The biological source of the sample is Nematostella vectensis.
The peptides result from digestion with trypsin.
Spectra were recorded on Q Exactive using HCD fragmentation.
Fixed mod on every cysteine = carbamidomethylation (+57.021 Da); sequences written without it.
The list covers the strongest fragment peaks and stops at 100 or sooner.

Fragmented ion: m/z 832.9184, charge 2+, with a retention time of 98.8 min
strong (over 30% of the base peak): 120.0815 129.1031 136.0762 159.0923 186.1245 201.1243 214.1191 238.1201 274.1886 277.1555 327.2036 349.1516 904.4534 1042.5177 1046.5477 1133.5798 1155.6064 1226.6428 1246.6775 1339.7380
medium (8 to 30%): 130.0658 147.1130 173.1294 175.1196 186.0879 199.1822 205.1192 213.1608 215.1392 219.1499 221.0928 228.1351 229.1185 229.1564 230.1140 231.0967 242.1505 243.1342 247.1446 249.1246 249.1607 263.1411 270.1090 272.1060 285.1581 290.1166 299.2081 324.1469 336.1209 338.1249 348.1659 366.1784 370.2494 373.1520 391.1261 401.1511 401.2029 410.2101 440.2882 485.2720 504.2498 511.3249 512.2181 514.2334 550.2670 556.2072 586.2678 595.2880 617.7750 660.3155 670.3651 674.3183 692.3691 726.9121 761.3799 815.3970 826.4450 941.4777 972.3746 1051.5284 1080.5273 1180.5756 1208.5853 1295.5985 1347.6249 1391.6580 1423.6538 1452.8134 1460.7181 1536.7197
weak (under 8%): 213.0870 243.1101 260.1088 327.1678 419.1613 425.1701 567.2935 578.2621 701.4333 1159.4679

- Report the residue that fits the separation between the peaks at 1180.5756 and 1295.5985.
  The distance between the peaks is 115.0229, which fits the residue mass of aspartate (D), 115.0269.

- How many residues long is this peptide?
  Residue count: 14.

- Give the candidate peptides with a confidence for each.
  KLQDEFPDFVGDVR
Certainty: 90%

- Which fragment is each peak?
  120.0815  imm(F)
175.1196  y1
274.1886  y2
370.2494  b3
485.2720  b4
692.3691  y6
761.3799  b6
904.4534  y8
1051.5284  y9
1180.5756  y10
1295.5985  y11
1391.6580  b12
1423.6538  y12
1536.7197  y13
Likely co-fragmented peptide: NVLIALTDGHASDLVK, charge 2, m/z 833.47; its peaks: y1 147.1130, b2 214.1191, b3 327.2036, b4 440.2882, b5 511.3249, y8 826.4450, y9 941.4777, y10 1042.5177, y11 1155.6064, y12 1226.6428, y14 1452.8134